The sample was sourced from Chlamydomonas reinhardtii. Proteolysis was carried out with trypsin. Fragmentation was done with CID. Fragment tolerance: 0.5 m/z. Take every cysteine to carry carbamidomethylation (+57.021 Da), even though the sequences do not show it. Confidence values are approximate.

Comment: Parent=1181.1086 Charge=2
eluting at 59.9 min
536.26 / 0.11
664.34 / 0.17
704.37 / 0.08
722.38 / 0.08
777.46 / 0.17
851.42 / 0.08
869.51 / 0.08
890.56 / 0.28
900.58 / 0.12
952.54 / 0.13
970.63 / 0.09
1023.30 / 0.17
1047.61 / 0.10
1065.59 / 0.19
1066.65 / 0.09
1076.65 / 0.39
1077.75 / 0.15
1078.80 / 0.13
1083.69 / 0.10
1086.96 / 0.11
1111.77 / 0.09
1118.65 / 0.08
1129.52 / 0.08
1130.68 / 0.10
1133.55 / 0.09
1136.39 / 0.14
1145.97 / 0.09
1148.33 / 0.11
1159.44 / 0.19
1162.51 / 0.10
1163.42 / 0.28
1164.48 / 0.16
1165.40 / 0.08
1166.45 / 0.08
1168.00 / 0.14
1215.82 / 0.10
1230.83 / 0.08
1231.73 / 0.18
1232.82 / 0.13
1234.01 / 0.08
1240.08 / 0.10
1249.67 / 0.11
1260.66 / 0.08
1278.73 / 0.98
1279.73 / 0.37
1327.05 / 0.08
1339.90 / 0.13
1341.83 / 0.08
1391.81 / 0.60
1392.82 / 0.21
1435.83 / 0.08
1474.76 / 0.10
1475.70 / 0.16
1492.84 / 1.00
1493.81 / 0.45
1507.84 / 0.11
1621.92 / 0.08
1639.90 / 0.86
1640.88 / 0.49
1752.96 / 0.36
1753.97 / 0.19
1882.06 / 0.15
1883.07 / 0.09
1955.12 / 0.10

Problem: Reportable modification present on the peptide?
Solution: No modifications to list.

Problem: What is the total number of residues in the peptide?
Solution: Length: 19 residues.

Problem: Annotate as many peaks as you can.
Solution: y4 536.26; y5 +K 664.34; y6 +L 777.46; y7 +L 890.56; y8 +W 1076.65; y10 +TT 1278.73; y11 +L 1391.81; y12 +T 1492.84; y13 +F 1639.90; y14 +L 1752.96; y15 +E 1882.06; y16^2 +Y 1023.30; y18^2 +SQ 1130.68; b6 722.38; b7 +F 869.51; b8 +T 970.63; b9 +L 1083.69; b16 1955.12; y10-H2O 1260.66; y13-H2O 1621.92; b6-H2O 704.37; b7-H2O 851.42; b8-H2O 952.54; b9-H2O 1065.59; b9-H2O iso1 1066.65; y8 iso1 1077.75; y10 iso1 1279.73; y11 iso1 1392.82; y12 iso1 1493.81; y13 iso1 1640.88; y14 iso1 1753.97; y15 iso1 1883.07

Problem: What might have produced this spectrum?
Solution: TSQYELFTLTTWLLKEEMK
Conf.: 99%